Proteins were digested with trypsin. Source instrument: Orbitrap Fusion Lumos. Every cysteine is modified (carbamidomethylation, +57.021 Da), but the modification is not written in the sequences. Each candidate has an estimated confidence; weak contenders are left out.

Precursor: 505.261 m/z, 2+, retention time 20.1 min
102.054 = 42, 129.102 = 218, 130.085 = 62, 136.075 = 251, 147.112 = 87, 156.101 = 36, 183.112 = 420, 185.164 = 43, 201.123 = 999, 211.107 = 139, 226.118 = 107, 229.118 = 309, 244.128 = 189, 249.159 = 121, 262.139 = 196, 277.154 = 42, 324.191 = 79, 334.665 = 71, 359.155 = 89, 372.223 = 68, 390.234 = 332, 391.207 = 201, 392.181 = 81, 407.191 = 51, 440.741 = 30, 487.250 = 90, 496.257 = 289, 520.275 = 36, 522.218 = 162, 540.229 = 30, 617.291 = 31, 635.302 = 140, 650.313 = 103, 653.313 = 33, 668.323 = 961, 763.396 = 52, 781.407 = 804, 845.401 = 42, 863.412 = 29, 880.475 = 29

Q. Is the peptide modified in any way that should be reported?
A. No, none.

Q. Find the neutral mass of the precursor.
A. From (m/z − 1.00728) × 2 we get 1008.507 Da.

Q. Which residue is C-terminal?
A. It is lysine (K).

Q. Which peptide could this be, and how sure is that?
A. EVLYDKDK
How sure: 0.99

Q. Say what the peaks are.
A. 102.054 -> a1 | 129.102 -> y1-H2O | 130.085 -> y1-NH3 | 136.075 -> imm Y | 147.112 -> y1 | 201.123 -> a2 | 211.107 -> b2-H2O | 229.118 -> b2 | 244.128 -> y2-H2O | 249.159 -> internal-LY-CO | 262.139 -> y2 | 277.154 -> internal-LY | 324.191 -> b3-H2O | 334.665 -> y5++ | 359.155 -> internal-DKD | 372.223 -> y3-H2O | 390.234 -> y3 | 391.207 -> y6++ | 392.181 -> internal-LYD | 407.191 -> internal-YDK | 440.741 -> y7++ | 487.250 -> b4-H2O | 496.257 -> precursor-H2O++ | 520.275 -> internal-LYDK | 522.218 -> internal-YDKD | 650.313 -> y5-H2O | 668.323 -> y5 | 763.396 -> y6-H2O | 781.407 -> y6 | 845.401 -> b7-H2O | 863.412 -> b7 | 880.475 -> y7

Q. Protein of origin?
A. Carboxyl-terminal processing peptidase-1 (Fjoh_1430, A5FK03), residues 455 to 462.